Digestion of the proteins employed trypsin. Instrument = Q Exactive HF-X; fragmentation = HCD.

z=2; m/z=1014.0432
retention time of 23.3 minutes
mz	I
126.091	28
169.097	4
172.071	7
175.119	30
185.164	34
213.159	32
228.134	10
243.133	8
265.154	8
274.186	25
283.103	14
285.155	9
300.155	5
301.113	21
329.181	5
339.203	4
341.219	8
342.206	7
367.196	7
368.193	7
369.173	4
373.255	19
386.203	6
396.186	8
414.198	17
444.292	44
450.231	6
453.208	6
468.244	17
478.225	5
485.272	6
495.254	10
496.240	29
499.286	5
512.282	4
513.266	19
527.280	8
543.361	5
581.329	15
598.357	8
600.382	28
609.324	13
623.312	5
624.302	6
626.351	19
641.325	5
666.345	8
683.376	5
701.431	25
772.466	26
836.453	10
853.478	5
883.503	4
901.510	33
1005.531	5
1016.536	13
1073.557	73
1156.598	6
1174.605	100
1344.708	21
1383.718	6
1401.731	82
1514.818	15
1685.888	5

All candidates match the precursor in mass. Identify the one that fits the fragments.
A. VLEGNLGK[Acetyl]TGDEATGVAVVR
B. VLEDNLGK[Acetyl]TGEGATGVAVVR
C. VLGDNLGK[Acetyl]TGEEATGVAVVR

The answer is A. b and y ions that find a matching peak: 22 for A, 11 for B and 10 for C.

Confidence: 99%
Labelled peaks: 1174.605 is y12, 1401.731 is y14, 1073.557 is y11, 444.292 is y4, 185.164 is a2, 901.510 is y9, 213.159 is b2, 175.119 is y1, 496.240 is b5-NH3, 126.091 is imm K(ac)-NH3, 600.382 is y6, 772.466 is y8, 274.186 is y2, 701.431 is y7, 1344.708 is y13, 301.113 is internal-EGN, 626.351 is b6, 513.266 is b5, 373.255 is y3, 414.198 is internal-LEGN, 1514.818 is y15, 283.103 is internal-EGN-H2O, 1016.536 is y10, 609.324 is b6-NH3, 228.134 is internal-NL, 495.254 is b5-H2O, 836.453 is b8-NH3, 285.155 is internal-GNL, 598.357 is a6, 666.345 is b7-NH3, 341.219 is internal-LGK[Acetyl], 243.133 is internal-LE, 342.206 is b3, 172.071 is internal-GN, 386.203 is internal-GK[Acetyl]TG, 1156.598 is y12-H2O, 1383.718 is y14-H2O, 485.272 is a5, 1685.888 is y17, 683.376 is b7, 853.478 is b8, 543.361 is y5, 300.155 is internal-LEG, 329.181 is internal-GK[Acetyl]T, 1005.531 is prec-NH3²⁺, 883.503 is y9-H2O